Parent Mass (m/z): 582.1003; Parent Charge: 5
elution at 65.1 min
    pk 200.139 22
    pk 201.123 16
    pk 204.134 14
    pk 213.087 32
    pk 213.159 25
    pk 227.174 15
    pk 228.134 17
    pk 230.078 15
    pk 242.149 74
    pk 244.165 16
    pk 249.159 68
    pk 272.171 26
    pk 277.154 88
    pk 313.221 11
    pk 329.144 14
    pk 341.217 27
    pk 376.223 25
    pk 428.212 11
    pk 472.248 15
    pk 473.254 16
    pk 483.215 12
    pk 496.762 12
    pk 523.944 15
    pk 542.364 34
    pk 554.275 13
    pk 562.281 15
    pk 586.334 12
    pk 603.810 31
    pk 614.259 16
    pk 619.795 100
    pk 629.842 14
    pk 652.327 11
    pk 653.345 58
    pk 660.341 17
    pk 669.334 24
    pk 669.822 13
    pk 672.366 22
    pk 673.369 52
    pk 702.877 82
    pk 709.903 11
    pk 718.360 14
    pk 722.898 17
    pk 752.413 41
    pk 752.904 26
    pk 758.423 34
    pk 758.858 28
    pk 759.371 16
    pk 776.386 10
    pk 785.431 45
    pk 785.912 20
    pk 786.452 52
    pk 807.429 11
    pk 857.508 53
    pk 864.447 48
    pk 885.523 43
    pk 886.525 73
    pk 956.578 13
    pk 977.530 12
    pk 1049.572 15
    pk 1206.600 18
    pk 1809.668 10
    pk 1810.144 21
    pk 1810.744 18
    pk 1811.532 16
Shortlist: {"SVEHAKPTAAMDVPDVGNMVSDLPGLKK": "90%"}
PTMs: none | Molecular formula: C125H208N34O41S2 | Monoisotopic mass: 2905.4678 Da | Share of listed intensity explained: 20% | Bonds covered: 9 of 27 | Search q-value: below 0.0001 | Source protein: Uncharacterized protein C15orf39 (C15orf39, Q6ZRI6) | Residues the ladder does not order: S1-E3, H4-A10, P14-V16, G17-M19, S21-L23, P24-K28
Peak annotations: 542.364 -> y5; 857.508 -> y8 +SDL; 956.578 -> y9 +V; 629.842 -> y12++ +GNM; 523.944 -> y15+++ +PDV; 864.447 -> y25+++; 496.762 -> b10++; 562.281 -> b11++ +M; 619.795 -> b12++ +D; 669.334 -> b13++ +V; 483.215 -> internal-PDVGN; 614.259 -> internal-PDVGNM

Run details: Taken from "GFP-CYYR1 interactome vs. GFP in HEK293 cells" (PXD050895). Material from Homo sapiens was analysed. The sample: strain: HEK293; material: cell lysate; extract: GFP-Trap affinity pull-down. Protease used: trypsin. MS/MS on Q Exactive HF-X, fragmentation by HCD.